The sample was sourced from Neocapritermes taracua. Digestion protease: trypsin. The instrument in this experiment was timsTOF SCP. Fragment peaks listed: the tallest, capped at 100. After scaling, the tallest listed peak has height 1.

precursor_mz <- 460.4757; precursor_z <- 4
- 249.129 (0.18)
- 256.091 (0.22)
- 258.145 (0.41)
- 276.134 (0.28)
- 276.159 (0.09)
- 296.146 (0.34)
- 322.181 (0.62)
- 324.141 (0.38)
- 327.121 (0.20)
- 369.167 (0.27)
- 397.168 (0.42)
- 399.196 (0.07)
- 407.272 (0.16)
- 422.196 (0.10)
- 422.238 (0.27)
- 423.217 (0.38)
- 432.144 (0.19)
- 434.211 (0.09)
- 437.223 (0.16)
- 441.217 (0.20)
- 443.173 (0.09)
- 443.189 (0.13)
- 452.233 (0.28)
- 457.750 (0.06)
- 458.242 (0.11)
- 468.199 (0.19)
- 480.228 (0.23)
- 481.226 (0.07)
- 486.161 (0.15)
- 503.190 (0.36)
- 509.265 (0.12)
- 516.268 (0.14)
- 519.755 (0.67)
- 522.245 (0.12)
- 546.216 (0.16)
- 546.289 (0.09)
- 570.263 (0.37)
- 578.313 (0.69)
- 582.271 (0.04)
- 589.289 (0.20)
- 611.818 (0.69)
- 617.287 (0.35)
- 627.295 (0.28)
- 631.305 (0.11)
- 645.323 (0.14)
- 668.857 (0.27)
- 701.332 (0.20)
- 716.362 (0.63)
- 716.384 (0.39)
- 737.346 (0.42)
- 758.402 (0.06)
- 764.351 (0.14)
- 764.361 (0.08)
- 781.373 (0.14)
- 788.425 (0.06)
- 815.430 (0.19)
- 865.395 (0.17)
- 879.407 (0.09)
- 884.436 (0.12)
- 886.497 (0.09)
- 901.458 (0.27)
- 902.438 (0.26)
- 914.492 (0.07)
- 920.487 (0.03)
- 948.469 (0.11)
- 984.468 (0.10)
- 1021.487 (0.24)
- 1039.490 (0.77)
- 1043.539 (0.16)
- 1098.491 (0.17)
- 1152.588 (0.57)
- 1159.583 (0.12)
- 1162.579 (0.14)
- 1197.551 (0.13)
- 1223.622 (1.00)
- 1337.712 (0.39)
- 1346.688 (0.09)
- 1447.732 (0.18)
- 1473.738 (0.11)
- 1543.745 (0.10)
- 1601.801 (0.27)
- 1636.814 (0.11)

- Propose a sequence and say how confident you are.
  MAGNELAIHWHGVFQ[Deamidated]K
Est. probability: 95%

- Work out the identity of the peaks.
  - y2, 276.159
- y3, 423.217
- y6, 716.362
- y7, 902.438
- y8, 1039.490
- y9, 1152.588
- y10, 1223.622
- y11++, 668.857
- y14, 1636.814
- y14+++, 546.289
- b5, 503.190
- y2-H2O, 258.145
- y12-H2O, 1447.732
- b5-NH3, 486.161
- int IHW, 437.223
- int WHGV, 480.228

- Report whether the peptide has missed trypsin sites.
  No site was missed.

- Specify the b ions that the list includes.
  b5.